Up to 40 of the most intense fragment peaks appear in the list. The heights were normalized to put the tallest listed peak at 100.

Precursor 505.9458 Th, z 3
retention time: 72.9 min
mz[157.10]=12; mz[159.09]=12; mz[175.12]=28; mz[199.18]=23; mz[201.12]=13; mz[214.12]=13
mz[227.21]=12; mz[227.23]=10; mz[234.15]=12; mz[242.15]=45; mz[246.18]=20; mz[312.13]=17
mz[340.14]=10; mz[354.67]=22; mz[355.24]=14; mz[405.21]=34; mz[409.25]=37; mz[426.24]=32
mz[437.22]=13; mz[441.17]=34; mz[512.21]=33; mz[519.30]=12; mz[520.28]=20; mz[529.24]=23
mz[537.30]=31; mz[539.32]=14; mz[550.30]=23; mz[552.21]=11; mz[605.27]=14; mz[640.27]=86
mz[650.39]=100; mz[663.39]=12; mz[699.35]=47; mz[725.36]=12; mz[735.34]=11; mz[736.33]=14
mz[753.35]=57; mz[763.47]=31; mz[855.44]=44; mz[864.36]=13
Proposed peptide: SSHEAQLILQYVK
Posterior probability: 0.99
Elemental formula: C68H110N18O21; Calculated monoisotopic mass: 1514.8093 Da; Mass error: +4.1 ppm; Matched intensity: 60%; Backbone bonds with an ion: 9 of 12; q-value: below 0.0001; Observed mass: 1514.816 Da
What each peak is: [(242.15, "int QL"), (246.18, "y2"), (312.13, "b3"), (355.24, "int QLI"), (405.21, "int LQY"), (409.25, "y3"), (441.17, "b4"), (512.21, "b5"), (519.30, "y4-H2O"), (520.28, "y4-NH3"), (537.30, "y4"), (640.27, "b6"), (650.39, "y5"), (725.36, "a7"), (735.34, "b7-H2O"), (736.33, "b7-NH3"), (753.35, "b7"), (763.47, "y6")]

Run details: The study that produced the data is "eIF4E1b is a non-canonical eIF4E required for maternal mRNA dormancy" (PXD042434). Taxon: Danio rerio. Protein cleavage by trypsin. MS/MS fragmentation: HCD.